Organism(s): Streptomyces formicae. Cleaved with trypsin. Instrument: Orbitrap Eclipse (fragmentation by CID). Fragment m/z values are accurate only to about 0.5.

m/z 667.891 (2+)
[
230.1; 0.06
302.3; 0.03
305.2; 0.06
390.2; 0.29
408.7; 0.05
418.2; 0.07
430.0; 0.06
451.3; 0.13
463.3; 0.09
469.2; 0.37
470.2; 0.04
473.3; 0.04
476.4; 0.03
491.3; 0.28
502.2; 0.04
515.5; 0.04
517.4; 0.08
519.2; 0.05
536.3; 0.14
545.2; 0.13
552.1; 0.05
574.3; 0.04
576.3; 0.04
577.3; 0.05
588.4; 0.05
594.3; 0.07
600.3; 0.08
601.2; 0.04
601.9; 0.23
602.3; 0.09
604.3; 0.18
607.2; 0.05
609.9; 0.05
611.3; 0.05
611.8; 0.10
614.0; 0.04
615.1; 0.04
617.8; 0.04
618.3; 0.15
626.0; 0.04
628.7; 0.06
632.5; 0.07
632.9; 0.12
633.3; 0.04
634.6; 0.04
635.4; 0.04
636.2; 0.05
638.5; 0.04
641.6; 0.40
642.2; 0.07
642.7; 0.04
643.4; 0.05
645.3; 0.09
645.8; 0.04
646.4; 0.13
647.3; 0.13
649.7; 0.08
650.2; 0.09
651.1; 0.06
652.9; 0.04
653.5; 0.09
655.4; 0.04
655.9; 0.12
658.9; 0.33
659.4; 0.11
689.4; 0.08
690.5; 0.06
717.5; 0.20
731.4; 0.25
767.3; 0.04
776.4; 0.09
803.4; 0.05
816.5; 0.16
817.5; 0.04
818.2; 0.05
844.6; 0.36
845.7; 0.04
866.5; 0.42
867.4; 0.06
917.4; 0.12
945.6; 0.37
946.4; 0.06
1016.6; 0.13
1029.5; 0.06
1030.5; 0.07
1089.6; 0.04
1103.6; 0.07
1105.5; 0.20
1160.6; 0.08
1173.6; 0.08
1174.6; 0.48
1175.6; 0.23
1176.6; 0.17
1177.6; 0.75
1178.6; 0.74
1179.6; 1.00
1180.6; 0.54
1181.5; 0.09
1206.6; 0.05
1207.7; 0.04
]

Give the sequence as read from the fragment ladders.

Precursor m/z = 667.891, charge = 2+, neutral mass = 1333.767 Da.

The y series is read from the C-terminus and starts from water plus a proton (19.018):
y? 390.2: +371.2 = a gap, left open
y? 519.2: +129.0 = E
y? 618.3: +99.1 = V
y? 731.4: +113.1 = L/I
y? 844.6: +113.2 = L/I
From the last y ion to the intact peptide (MH+): 490.2 = W with the terminal +304.21

b ladder as read from the N-terminus, with a proton (1.007) as the base:
b1 491.3: +490.3 = W with the terminal +304.21
b2 604.3: +113.0 = L/I
b3 717.5: +113.2 = L/I
b4 816.5: +99.0 = V
b5 945.6: +129.1 = E
b6 1016.6: +71.0 = A
b7 1103.6: +87.0 = S
b8 1160.6: +57.0 = G
Subtract the last b ion from the whole peptide (MH+, less water): 156.2 = R

The peptide that matches is (+304.21)-WILVEASGR, with a calculated mass of 1333.768 Da. The masses do not tell L from I, so that choice is not read from the ladders.

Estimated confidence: 99%
Ions assigned: 390.2 (y4) | 463.3 (a1) | 491.3 (b1) | 502.2 (y5-NH3) | 519.2 (y5) | 600.3 (y6-H2O) | 604.3 (b2) | 618.3 (y6) | 658.9 (p-H2O++) | 689.4 (a3) | 717.5 (b3) | 731.4 (y7) | 816.5 (b4) | 817.5 (b4 isotope) | 844.6 (y8) | 845.7 (y8 isotope) | 945.6 (b5) | 946.4 (b5 isotope) | 1016.6 (b6) | 1103.6 (b7) | 1160.6 (b8)